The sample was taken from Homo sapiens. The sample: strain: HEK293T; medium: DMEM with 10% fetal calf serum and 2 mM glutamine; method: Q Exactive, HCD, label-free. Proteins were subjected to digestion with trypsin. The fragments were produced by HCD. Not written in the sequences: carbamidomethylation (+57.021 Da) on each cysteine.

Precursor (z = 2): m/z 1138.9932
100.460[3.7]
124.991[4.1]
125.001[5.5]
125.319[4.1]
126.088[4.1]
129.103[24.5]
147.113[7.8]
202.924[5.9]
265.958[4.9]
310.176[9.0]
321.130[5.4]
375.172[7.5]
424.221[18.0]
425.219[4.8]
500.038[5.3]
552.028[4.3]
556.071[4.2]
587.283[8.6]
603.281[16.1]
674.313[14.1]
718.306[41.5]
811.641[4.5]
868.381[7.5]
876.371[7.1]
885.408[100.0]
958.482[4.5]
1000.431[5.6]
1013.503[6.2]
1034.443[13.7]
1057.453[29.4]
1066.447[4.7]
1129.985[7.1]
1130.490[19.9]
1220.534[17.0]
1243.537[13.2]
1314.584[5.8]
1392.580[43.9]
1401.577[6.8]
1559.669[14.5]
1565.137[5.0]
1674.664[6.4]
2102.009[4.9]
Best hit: KMDIDDGTSAWGDPNSYNYK (very high, 99%)
Elemental formula: C98H141N25O36S; Calculated mass: 2275.9692 Da; Matched intensity: 82%; Protein: Trinucleotide repeat-containing gene 6B protein (TNRC6B, Q9UPQ9); Residues: 886-905; Precursor neutral mass: 2275.972 Da
Fragment assignments: y1-H2O 129.103, y1 147.113, y2 310.176, b3 375.172, y3 424.221, y4 587.283, b5 603.281, y5 674.313, b6 718.306, y7-NH3 868.381, b8 876.371, y7 885.408, y8 1000.431, b10 1034.443, y9 1057.453, y19-NH3(2+) 1066.447, prec-H2O(2+) 1129.985, prec-NH3(2+) 1130.490, b11 1220.534, y10 1243.537, y11 1314.584, b13 1392.580, y14 1559.669